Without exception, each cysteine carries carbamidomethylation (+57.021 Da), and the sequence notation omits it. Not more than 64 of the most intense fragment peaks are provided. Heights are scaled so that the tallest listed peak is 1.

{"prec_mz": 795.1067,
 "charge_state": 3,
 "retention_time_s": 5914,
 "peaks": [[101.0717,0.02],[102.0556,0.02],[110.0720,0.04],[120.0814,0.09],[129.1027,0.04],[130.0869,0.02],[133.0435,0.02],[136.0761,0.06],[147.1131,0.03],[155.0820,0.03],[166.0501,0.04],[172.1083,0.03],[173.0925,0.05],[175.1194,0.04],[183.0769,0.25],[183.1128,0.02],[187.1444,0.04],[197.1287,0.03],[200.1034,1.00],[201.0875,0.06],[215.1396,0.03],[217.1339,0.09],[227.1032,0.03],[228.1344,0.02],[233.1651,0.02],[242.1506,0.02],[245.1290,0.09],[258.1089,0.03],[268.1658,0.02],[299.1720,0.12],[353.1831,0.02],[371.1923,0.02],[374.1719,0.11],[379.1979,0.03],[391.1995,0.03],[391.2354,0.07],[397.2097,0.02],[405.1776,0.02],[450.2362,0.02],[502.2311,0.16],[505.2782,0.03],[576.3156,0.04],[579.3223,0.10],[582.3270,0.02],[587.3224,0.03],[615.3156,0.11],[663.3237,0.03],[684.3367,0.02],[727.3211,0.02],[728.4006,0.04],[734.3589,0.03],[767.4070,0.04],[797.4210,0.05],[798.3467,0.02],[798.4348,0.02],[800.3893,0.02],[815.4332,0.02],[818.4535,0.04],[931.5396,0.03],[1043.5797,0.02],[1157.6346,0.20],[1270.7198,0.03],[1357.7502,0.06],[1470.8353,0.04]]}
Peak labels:
* 147.1131 = y1 +K
* 391.2354 = y3 +PF
* 505.2782 = y4 +N
* 576.3156 = y5 +A
* 818.4535 = y6 +K[+114.0429]
* 931.5396 = y7 +L
* 1157.6346 = y9 +PE
* 579.3223 = y9++
* 1270.7198 = y10 +L
* 1357.7502 = y11 +S
* 1470.8353 = y12 +L
* 200.1034 = b2 +AQ
* 299.1720 = b3 +V
* 800.3893 = b7
* 129.1027 = y1-H2O
* 130.0869 = y1-NH3
* 183.0769 = b2-NH3
* 379.1979 = b4-NH3
* 172.1083 = a2
* 197.1287 = internal VP
* 217.1339 = internal PF-CO
* 227.1032 = internal PE
* 228.1344 = internal QV
* 242.1506 = internal QI
* 245.1290 = internal PF
* 258.1089 = internal EQ
* 353.1831 = internal EQI-H2O
* 371.1923 = internal EQI
* 374.1719 = internal PFE
* 405.1776 = internal FEQ
* 502.2311 = internal PFEQ
* 582.3270 = internal PELK[+114.0429]
* 615.3156 = internal PFEQI
* 728.4006 = internal PFEQIL
* 767.4070 = internal PELK[+114.0429]AN
* 101.0717 = immonium Q
* 102.0556 = immonium E
* 120.0814 = immonium F
Match: AQVPFEQILSLPELK[+114.0429]ANPFK
P(correct): 0.99
Modifications: a diglycine remnant of ubiquitin on K15
Elemental formula: C111H175N27O31
Bond coverage: 13 of 19
From protein: Calcium and integrin-binding protein 1 (CIB1, Q99828)
Position in protein: 51-70
Organism: Homo sapiens
Residues the ladder does not order: A1-Q2, P4-Q7, P12-E13, P18-F19

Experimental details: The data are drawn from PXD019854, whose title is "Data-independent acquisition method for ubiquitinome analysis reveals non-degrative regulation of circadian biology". The sample was obtained from Homo sapiens. Conditions of this sample: strain: U2OS; material: cells; treatment: MG132 (proteasome inhibitor); dose: 10 µM; time: 4 h; medium: DMEM with 10% fetal bovine serum; extract: diGly (K-ε-GG) antibody enrichment; fraction: pool P2. Protease: trypsin. MS/MS on Q Exactive, fragmentation by HCD.